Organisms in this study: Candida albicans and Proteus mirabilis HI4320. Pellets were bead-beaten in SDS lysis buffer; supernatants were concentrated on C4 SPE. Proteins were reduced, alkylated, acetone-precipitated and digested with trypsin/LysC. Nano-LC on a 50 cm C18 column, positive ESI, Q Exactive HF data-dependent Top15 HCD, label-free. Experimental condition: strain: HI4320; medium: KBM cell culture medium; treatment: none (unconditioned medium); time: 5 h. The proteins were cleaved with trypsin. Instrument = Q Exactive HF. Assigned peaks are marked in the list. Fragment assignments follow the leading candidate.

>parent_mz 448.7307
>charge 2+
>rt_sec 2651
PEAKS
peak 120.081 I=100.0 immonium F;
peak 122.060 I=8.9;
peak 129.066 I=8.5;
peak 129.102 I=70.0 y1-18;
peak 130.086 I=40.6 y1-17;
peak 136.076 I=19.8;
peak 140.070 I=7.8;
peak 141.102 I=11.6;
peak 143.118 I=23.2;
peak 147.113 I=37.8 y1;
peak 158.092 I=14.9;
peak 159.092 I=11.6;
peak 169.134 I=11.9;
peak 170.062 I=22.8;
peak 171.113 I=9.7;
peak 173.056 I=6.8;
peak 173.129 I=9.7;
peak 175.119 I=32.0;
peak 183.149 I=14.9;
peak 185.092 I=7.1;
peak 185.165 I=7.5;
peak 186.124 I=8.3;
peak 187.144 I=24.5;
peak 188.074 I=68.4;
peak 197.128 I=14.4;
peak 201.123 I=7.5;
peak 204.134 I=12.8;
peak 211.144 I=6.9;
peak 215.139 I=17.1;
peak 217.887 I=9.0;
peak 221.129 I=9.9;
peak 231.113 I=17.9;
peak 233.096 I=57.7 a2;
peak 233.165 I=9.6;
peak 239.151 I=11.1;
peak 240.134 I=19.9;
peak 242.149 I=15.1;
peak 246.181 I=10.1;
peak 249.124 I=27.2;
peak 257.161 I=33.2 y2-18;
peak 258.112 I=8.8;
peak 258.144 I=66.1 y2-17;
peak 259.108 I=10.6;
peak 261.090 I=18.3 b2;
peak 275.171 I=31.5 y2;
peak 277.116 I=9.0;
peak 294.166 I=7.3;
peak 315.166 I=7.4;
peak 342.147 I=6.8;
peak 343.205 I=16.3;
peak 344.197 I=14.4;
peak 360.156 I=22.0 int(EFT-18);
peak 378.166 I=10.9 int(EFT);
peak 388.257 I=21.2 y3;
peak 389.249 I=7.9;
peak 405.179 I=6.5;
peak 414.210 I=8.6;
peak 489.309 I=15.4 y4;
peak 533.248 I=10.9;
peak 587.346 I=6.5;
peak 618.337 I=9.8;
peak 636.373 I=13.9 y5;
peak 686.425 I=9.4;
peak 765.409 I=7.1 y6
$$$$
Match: MEFTIQK, probability 99%
Modifications: none | Precursor mass error: -0.5 ppm | Intensity explained: 45% | Bonds covered: 6 of 6 | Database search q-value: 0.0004 | Species: Proteus mirabilis